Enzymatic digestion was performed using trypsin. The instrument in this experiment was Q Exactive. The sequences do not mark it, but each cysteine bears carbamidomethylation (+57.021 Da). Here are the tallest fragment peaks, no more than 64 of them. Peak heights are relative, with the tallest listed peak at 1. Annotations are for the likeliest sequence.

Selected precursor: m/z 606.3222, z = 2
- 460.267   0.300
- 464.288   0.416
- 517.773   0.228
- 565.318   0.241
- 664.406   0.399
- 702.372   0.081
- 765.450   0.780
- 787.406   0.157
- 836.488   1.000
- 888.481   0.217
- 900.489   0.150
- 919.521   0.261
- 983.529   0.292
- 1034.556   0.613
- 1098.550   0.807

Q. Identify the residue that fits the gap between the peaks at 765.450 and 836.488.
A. Subtraction gives 71.038, which matches the residue mass of alanine (A) (71.037).

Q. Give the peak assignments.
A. 464.288 (y4), 664.406 (y6), 765.450 (y7), 836.488 (y8), 983.529 (y9), 1098.550 (y10), 919.521 (y9-CH4SO), 1034.556 (y10-CH4SO)

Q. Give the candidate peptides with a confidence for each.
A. IDM[+15.9949]ATTVLGFK
How sure: 0.99

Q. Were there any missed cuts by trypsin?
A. No site was missed.

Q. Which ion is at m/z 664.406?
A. Assignment for m/z 664.406: y6, i.e. the last 6 residues (TVLGFK), charge 1+.